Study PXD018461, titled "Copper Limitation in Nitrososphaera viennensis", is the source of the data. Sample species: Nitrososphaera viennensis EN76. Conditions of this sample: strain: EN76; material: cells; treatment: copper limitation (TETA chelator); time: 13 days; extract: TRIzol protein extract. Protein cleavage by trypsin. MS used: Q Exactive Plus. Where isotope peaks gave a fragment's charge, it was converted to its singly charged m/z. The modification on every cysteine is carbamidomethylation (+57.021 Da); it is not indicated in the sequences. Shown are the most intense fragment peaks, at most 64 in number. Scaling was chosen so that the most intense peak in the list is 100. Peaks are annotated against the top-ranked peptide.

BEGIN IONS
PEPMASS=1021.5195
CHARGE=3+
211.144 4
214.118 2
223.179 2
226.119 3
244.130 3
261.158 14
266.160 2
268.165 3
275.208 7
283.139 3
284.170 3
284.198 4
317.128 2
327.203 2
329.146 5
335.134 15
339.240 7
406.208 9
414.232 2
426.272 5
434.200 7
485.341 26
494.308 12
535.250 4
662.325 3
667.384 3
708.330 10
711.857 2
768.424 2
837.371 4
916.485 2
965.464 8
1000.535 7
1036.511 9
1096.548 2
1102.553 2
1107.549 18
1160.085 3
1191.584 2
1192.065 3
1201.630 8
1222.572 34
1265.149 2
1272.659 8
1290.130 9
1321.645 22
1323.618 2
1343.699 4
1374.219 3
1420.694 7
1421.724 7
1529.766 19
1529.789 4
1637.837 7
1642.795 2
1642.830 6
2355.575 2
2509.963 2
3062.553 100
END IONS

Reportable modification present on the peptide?
No, there is none to report.

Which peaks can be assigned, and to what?
parent = 3062.55 | y(12) = 1222.57 | y(13) = 1321.65 | b(16) = 1529.77 | y(11) = 1107.55 | b(3) = 335.13 | y(2) = 261.16 | y(7) = 708.33 | a(4) = 406.21 | y(10) = 1036.51 | b(13) = 1272.66 | b(12) = 1201.63 | y(9) = 965.46 | y(14) = 1420.69 | b(4) = 434.20 | y(29)++ = 1421.72 | b(17) = 1642.83 | internal-AAAD = 329.15 | b(5) = 535.25 | y(8) = 837.37 | b(14) = 1343.70 | y(2)-NH3 = 244.13 | internal-NV = 214.12 | b(11) = 1102.55 | b(9) = 916.49 | b(3)-H2O = 317.13 | internal-VKDA = 414.23

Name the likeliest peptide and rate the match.
- GYNVTGPVKDAVAAADLVVDAAKEGGGFENK: 0.99

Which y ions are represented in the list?
y2, y7, y8, y9, y10, y11, y12, y13, y14 and y29.